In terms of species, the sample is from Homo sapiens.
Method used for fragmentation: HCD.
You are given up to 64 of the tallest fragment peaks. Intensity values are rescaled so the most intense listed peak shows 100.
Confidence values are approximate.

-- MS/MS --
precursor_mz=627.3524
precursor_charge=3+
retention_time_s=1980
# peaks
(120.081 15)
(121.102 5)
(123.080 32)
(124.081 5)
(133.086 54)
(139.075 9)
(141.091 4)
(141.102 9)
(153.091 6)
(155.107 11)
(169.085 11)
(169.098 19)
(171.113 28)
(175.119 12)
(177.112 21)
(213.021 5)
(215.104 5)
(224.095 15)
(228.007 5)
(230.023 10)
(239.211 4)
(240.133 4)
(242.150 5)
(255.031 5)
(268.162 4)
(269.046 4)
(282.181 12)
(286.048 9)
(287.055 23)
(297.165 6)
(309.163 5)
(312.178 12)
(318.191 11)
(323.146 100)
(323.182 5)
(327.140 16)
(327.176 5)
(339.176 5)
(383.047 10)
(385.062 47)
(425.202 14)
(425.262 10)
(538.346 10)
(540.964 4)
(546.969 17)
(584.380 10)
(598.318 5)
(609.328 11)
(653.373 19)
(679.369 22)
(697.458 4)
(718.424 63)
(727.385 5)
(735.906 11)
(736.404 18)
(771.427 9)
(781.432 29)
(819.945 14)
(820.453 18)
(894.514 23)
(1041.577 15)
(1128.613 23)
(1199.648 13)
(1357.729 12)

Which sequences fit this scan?
LGAPAISAASFLQDLIHR (99%)

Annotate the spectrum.
| m/z | ion |
|---|---|
| 120.081 | immonium F |
| 171.113 | b2 |
| 175.119 | y1 |
| 240.133 | int APA |
| 242.150 | b3 |
| 282.181 | int PAI |
| 312.178 | y2 |
| 425.262 | y3 |
| 538.346 | y4 |
| 546.969 | y15(3+) |
| 653.373 | y5 |
| 679.369 | y12(2+) |
| 735.906 | y13(2+) |
| 736.404 | y13(2+) 13C |
| 771.427 | y14(2+) |
| 781.432 | y6 |
| 819.945 | y15(2+) |
| 820.453 | y15(2+) 13C |
| 894.514 | y7 |
| 1041.577 | y8 |
| 1128.613 | y9 |
| 1199.648 | y10 |
| 1357.729 | y12 |